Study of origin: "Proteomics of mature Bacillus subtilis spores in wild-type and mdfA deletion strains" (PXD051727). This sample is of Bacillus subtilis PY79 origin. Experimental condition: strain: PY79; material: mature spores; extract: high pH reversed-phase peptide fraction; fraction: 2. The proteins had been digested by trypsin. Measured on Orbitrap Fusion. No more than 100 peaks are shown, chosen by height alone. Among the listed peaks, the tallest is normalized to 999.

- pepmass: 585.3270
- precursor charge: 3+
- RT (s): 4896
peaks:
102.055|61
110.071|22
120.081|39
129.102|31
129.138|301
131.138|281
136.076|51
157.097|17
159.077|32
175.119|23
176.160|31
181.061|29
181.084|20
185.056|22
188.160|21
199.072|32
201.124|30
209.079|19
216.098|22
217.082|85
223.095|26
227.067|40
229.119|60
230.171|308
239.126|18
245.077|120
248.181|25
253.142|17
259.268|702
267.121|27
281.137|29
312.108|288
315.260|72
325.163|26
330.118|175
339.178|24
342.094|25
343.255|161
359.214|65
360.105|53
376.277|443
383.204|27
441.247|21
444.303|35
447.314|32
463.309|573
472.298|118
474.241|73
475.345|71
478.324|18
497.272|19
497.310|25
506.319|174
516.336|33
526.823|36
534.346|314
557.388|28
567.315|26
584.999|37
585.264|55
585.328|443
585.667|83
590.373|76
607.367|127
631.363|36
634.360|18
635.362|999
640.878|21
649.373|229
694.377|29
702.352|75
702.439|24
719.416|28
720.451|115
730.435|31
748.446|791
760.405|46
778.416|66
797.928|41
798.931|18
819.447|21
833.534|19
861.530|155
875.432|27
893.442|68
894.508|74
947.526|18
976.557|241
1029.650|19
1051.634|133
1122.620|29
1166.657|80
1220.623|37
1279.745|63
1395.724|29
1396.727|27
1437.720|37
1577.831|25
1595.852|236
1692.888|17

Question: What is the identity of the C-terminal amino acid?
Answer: K, that is, lysine.

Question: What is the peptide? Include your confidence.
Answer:
1. [TMT6plex]-IYELLDEDASK[TMT6plex] (99%)

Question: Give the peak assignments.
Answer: 376.277 is y1 +K[TMT6plex]; 463.309 is y2 +S; 534.346 is y3 +A; 649.373 is y4 +D; 778.416 is y5 +E; 893.442 is y6 +D; 343.255 is b1 +[TMT6plex]-I; 506.319 is b2 +Y; 635.362 is b3 +E; 748.446 is b4 +L; 861.530 is b5 +L; 976.557 is b6 +D; 1220.623 is b8 +ED; 516.336 is y3-H2O; 631.363 is y4-H2O; 760.405 is y5-H2O; 875.432 is y6-H2O; 730.435 is b4-H2O; 315.260 is a1; 478.324 is a2; 607.367 is a3; 720.451 is a4; 833.534 is a5; 585.328 is prec+++; 159.077 is int(AS); 201.124 is int(LD-CO); 217.082 is int(DE-CO); 227.067 is int(DE-H2O); 229.119 is int(LD); 245.077 is int(DE); 342.094 is int(DED-H2O); 360.105 is int(DED); 102.055 is Imm-E; 136.076 is Imm-Y; 230.171 is cleaved tag; 129.138 is reporter; 131.138 is reporter; 585.667 is prec+++ iso1

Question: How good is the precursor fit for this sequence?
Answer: The expected m/z is 585.3257, making the error +2.3 ppm.

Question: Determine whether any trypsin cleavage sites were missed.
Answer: No missed cleavages.

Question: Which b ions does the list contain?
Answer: b1, b2, b3, b4, b5, b6 and b8.